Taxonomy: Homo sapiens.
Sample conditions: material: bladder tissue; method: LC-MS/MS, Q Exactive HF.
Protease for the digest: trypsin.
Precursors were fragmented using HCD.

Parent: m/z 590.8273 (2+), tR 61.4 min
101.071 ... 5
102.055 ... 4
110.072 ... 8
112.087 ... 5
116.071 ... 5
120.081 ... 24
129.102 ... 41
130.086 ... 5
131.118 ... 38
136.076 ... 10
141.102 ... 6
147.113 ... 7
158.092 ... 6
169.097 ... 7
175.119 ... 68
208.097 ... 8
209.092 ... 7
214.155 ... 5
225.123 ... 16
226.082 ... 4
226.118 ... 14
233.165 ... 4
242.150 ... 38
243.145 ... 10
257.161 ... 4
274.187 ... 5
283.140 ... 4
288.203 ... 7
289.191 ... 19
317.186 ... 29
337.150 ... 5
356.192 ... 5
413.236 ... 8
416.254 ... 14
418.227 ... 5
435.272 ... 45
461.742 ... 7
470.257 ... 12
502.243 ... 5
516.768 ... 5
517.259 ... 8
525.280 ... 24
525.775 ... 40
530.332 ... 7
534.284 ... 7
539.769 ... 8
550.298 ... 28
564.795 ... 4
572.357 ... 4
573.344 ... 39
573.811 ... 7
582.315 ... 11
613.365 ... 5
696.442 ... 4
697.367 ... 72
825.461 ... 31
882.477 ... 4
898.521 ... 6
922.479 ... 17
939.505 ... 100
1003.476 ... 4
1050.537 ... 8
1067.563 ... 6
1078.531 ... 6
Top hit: LQNKFDFLR
Probability: 99%
Monoisotopic mass: 1179.6400 Da | Explained intensity: 62% | Bonds covered: 8 of 8 | From protein: DCN1-like protein 5 (DCUN1D5, Q9BTE7) | Position in protein: 121-129 | Taxon: Homo sapiens | Measured neutral mass: 1179.640 Da
Peak assignments:
175.119: y1
288.203: y2
435.272: y3
550.298: y4
697.367: y5
825.461: y6
413.236: y6++
939.505: y7
470.257: y7++
1067.563: y8
534.284: y8++
242.150: b2
356.192: b3
158.092: y1-NH3
922.479: y7-NH3
461.742: y7-NH3++
1050.537: y8-NH3
525.280: y8-H2O++
525.775: y8-NH3++
225.123: b2-NH3
214.155: a2
582.315: parent-NH3++
243.145: int NK
101.071: Imm-Q
112.087: Imm-R-NH3
120.081: Imm-F